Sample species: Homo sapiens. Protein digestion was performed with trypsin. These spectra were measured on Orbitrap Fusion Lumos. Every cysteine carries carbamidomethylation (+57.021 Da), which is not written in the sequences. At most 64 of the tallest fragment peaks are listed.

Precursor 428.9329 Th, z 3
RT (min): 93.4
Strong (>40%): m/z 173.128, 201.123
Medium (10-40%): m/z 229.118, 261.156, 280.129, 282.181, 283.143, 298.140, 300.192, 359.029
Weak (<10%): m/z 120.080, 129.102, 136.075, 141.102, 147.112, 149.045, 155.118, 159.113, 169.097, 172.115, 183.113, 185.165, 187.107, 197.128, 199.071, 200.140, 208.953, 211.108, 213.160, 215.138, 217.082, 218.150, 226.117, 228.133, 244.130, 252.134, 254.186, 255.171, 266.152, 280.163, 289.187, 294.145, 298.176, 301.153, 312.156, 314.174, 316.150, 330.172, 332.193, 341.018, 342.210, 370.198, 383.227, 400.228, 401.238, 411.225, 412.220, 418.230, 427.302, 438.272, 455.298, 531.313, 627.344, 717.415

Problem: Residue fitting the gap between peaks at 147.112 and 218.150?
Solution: Observed 71.038, residue mass 71.037, matched to alanine (A).

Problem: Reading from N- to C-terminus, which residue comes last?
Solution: That is lysine (K).

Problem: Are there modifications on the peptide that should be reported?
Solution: The answer is no.

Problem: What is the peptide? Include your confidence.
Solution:
#1 KVNLLSVLEAAK	0.99

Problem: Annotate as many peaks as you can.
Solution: 147.112 is y1, 218.150 is y2, 289.187 is y3, 418.230 is y4, 531.313 is y5, 717.415 is y7, 342.210 is b3, 455.298 is b4, 129.102 is y1-H2O, 200.140 is y2-H2O, 201.123 is y2-NH3, 438.272 is b4-NH3, 427.302 is a4, 282.181 is int(LSV-H2O), 300.192 is int(LSV)

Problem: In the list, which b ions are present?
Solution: b3 and b4.

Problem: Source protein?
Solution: Peroxiredoxin-like 2A (PRXL2A, Q9BRX8), residues 206 to 217.